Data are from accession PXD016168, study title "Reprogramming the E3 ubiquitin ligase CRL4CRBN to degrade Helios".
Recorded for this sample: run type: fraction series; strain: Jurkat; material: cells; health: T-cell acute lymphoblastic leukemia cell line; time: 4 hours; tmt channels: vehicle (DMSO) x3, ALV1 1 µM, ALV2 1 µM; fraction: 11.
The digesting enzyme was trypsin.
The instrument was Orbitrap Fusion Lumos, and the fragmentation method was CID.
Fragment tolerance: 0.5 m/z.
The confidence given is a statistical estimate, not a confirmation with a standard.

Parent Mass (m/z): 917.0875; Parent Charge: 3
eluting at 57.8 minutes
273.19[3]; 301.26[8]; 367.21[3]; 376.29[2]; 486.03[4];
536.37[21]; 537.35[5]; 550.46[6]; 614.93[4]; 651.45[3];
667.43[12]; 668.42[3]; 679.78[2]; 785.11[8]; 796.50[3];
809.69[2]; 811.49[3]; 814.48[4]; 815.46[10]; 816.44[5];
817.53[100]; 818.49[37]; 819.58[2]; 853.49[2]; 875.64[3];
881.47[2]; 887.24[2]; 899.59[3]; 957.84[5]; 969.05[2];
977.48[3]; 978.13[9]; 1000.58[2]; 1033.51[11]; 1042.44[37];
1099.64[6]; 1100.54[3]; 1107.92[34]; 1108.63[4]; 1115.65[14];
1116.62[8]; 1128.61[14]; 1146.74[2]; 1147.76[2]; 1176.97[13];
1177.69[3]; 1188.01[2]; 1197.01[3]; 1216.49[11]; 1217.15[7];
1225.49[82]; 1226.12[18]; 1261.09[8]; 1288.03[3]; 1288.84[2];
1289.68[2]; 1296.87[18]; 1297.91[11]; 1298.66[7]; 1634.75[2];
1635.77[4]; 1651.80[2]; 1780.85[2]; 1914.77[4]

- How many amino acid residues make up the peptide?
  It contains 19 residues.

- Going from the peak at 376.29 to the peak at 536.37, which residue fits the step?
  For a gap of 160.08, the match is cysteine (C) with carbamidomethylation, with residue mass 160.03.

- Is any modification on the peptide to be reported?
  Yes; a TMT 6/10/11-plex tag on the N-terminus, carbamidomethylation on C18 and a TMT 6/10/11-plex tag on K19.

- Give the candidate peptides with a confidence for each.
    (tmt)-APPGDEGFDYNEEERYDC(cam)K(tmt) (99%)

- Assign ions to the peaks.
  273.19 a1, 301.26 b1, 376.29 y1, 486.03 y5^2+, 536.37 y2, 537.35 y2 M+1, 550.46 y6^2+, 614.93 y7^2+, 651.45 y3, 667.43 b5, 668.42 b5 M+1, 785.11 y17^3+, 796.50 b6, 814.48 y4, 853.49 b7, 875.64 y11^2+, 977.48 y13^2+, 1000.58 b8, 1042.44 y14^2+, 1107.92 b17^2+, 1115.65 b9, 1116.62 b9 M+1, 1176.97 y17^2+, 1216.49 y18-NH3^2+ or y18-H2O^2+, 1225.49 y18^2+, 1634.75 y10

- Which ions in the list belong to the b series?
  b1, b5, b6, b7, b8, b9 and b17.

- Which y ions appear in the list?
  y1, y2, y3, y4, y5, y6, y7, y10, y11, y13, y14, y17 and y18.

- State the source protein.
  Isoform 2 of E3 ubiquitin-protein ligase Hakai (CBLL1, Q75N03-2), residues 55 to 73.

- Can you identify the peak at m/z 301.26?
  m/z 301.26 represents b1, namely the first residue (A), charge 1+.